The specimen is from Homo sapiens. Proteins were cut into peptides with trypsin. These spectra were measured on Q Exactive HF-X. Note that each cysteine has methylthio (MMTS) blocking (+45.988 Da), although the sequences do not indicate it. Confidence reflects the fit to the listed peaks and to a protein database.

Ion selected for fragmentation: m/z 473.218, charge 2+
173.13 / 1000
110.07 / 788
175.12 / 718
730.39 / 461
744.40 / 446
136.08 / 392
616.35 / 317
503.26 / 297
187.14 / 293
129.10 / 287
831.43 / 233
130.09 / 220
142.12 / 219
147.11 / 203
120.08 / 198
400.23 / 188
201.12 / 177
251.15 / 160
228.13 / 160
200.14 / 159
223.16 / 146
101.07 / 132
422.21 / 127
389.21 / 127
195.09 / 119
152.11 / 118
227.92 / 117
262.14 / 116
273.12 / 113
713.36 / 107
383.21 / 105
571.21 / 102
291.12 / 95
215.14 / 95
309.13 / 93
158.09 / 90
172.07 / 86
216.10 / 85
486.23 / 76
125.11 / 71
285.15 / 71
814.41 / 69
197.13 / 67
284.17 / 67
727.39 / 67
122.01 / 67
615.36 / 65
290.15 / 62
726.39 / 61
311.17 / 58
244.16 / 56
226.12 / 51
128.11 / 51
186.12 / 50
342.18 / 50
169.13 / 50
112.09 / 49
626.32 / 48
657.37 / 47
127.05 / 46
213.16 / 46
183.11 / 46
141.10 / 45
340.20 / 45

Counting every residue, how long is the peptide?
8 residues.

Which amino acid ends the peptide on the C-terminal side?
K, lysine.

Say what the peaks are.
- 147.11: y1
- 262.14: y2
- 195.09: b2
- 309.13: b3
- 422.21: b4
- 571.21: b5
- 129.10: y1-H2O
- 130.09: y1-NH3
- 291.12: b3-H2O
- 110.07: immonium H

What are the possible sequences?
HGNLCLDK (near certain)

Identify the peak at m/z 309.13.
The signal at m/z 309.13 is annotated b3: the first 3 residues (HGN), charge 1+.